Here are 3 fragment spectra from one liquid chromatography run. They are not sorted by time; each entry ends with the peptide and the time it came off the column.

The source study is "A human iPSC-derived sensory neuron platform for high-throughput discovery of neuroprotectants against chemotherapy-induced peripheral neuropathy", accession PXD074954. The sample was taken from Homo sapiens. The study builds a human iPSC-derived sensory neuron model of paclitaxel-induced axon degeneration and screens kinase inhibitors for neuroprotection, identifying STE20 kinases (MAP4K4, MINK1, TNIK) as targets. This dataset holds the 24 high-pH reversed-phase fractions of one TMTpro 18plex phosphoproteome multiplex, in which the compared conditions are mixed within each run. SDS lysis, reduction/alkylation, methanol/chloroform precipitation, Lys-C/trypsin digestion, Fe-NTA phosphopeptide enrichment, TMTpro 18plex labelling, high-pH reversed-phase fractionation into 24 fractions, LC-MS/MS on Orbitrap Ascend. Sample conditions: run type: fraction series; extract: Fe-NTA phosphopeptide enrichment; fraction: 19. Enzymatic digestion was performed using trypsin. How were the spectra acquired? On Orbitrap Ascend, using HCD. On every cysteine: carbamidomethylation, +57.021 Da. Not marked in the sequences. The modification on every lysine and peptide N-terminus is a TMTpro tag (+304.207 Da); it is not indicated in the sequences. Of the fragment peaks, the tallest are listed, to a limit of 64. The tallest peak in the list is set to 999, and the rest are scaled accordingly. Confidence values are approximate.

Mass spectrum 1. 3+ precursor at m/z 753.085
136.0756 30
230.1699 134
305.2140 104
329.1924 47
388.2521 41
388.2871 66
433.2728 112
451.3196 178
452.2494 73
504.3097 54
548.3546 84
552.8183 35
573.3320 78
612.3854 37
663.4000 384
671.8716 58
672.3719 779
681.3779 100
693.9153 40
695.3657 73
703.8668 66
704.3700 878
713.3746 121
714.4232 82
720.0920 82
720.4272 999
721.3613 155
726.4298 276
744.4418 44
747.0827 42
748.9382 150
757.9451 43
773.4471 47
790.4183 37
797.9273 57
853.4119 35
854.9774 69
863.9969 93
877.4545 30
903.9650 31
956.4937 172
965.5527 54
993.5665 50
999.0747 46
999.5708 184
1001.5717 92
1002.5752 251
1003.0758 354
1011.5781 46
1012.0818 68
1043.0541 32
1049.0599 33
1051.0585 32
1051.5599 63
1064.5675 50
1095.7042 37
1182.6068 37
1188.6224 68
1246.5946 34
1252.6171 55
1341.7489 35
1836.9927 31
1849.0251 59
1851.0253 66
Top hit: QAS[Phospho]VTYQKPDK (98%)
Marked peaks:
136.0756 30 immonium Y
230.1699 134 none
305.2140 104 cleaved tag
329.1924 47 none
388.2521 41 none
388.2871 66 none
433.2728 112 b1+
451.3196 178 y1+
452.2494 73 none
504.3097 54 b2+
548.3546 84 y4++
552.8183 35 none
573.3320 78 b3-H3PO4+
612.3854 37 y5++
663.4000 384 y3+
671.8716 58 none
672.3719 779 none
681.3779 100 none
693.9153 40 y6++
695.3657 73 none
703.8668 66 none
704.3700 878 none
713.3746 121 none
714.4232 82 none
720.0920 82 none
720.4272 999 precursor-H3PO4+++
721.3613 155 none
726.4298 276 none
744.4418 44 y7++
747.0827 42 precursor-H2O+++
748.9382 150 b8-H3PO4++
757.9451 43 none
773.4471 47 b5-H3PO4+
790.4183 37 none
797.9273 57 b8++
853.4119 35 b5-H2O+
854.9774 69 b10-H3PO4++
863.9969 93 y10-H3PO4++
877.4545 30 none
903.9650 31 b10++
956.4937 172 none
965.5527 54 none
993.5665 50 none
999.0747 46 none
999.5708 184 none
1001.5717 92 none
1002.5752 251 none
1003.0758 354 none
1011.5781 46 none
1012.0818 68 none
1043.0541 32 none
1049.0599 33 none
1051.0585 32 none
1051.5599 63 none
1064.5675 50 b7-H3PO4+
1095.7042 37 y4+
1182.6068 37 none
1188.6224 68 none
1246.5946 34 none
1252.6171 55 none
1341.7489 35 none
1836.9927 31 none
1849.0251 59 none
1851.0253 66 none
RT: 42.5 min

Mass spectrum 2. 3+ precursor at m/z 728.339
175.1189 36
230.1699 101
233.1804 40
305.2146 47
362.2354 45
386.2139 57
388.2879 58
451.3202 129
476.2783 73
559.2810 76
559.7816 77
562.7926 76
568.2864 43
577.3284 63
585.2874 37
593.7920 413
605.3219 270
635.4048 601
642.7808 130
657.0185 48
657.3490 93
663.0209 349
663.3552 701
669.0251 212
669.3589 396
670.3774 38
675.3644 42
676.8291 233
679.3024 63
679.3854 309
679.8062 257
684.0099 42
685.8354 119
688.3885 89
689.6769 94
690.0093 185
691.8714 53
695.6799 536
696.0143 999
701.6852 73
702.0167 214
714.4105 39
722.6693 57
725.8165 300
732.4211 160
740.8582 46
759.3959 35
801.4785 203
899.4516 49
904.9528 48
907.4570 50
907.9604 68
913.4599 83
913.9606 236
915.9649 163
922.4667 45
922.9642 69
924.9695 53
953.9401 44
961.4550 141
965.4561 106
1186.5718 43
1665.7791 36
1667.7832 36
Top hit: GNEPGSDRS[Phospho]PS[Phospho]PSK (99%)
Marked peaks:
175.1189 36 none
230.1699 101 none
233.1804 40 none
305.2146 47 cleaved tag
362.2354 45 b1+
386.2139 57 none
388.2879 58 none
451.3202 129 y1+
476.2783 73 b2+
559.2810 76 b8++
559.7816 77 b8++ isotope
562.7926 76 y7-H3PO4++
568.2864 43 none
577.3284 63 a3+
585.2874 37 none
593.7920 413 b9-H3PO4++
605.3219 270 b3+
635.4048 601 y3+
642.7808 130 b9++
657.0185 48 none
657.3490 93 none
663.0209 349 none
663.3552 701 none
669.0251 212 none
669.3589 396 none
670.3774 38 none
675.3644 42 none
676.8291 233 none
679.3024 63 none
679.3854 309 none
679.8062 257 none
684.0099 42 none
685.8354 119 none
688.3885 89 none
689.6769 94 none
690.0093 185 none
691.8714 53 none
695.6799 536 precursor-H3PO4+++
696.0143 999 precursor-H3PO4+++ isotope
701.6852 73 none
702.0167 214 none
714.4105 39 none
722.6693 57 precursor-NH3+++
725.8165 300 b11-H3PO4++
732.4211 160 none
740.8582 46 y11-H3PO4++
759.3959 35 b5+
801.4785 203 y5-H3PO4+
899.4516 49 y5+
904.9528 48 none
907.4570 50 none
907.9604 68 none
913.4599 83 none
913.9606 236 none
915.9649 163 none
922.4667 45 none
922.9642 69 none
924.9695 53 none
953.9401 44 none
961.4550 141 b7+
965.4561 106 none
1186.5718 43 b9-H3PO4+
1665.7791 36 none
1667.7832 36 none
RT: 29.7 min

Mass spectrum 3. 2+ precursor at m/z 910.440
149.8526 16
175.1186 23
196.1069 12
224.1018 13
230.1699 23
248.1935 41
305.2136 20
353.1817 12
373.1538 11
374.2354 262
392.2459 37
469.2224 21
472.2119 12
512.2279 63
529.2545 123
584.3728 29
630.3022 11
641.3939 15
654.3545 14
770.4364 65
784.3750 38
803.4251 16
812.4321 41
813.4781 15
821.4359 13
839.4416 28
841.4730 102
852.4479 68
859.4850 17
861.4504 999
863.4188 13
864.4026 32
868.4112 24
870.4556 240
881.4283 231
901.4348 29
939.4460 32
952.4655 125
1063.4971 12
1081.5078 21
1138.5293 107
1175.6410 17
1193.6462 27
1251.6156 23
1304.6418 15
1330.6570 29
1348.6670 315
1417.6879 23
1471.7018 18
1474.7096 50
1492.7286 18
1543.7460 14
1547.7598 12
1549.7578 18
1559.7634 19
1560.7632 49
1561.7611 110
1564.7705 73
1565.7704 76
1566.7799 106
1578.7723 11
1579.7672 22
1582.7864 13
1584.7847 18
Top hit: S[Phospho]PLGEAPPGTPPCR (99%)
Marked peaks:
149.8526 16 none
175.1186 23 y1+
196.1069 12 none
224.1018 13 none
230.1699 23 none
248.1935 41 none
305.2136 20 cleaved tag
353.1817 12 PPGT internal
373.1538 11 none
374.2354 262 none
392.2459 37 none
469.2224 21 none
472.2119 12 b1+
512.2279 63 y4-NH3+
529.2545 123 y4+
584.3728 29 b3-H3PO4+
630.3022 11 y5+
641.3939 15 b4-H3PO4+
654.3545 14 a3+
770.4364 65 b5-H3PO4+
784.3750 38 y7+
803.4251 16 none
812.4321 41 none
813.4781 15 none
821.4359 13 none
839.4416 28 none
841.4730 102 b6-H3PO4+
852.4479 68 none
859.4850 17 none
861.4504 999 precursor-H3PO4++
863.4188 13 y8-H2O+
864.4026 32 y8-NH3+
868.4112 24 b5+
870.4556 240 none
881.4283 231 y8+
901.4348 29 precursor-H2O++
939.4460 32 b6+
952.4655 125 y9+
1063.4971 12 y10-H2O+
1081.5078 21 y10+
1138.5293 107 y11+
1175.6410 17 none
1193.6462 27 b10-H3PO4+
1251.6156 23 y12+
1304.6418 15 none
1330.6570 29 y13-H2O+
1348.6670 315 y13+
1417.6879 23 none
1471.7018 18 none
1474.7096 50 none
1492.7286 18 none
1543.7460 14 none
1547.7598 12 none
1549.7578 18 none
1559.7634 19 none
1560.7632 49 none
1561.7611 110 none
1564.7705 73 none
1565.7704 76 none
1566.7799 106 none
1578.7723 11 none
1579.7672 22 none
1582.7864 13 none
1584.7847 18 none
RT: 39.4 min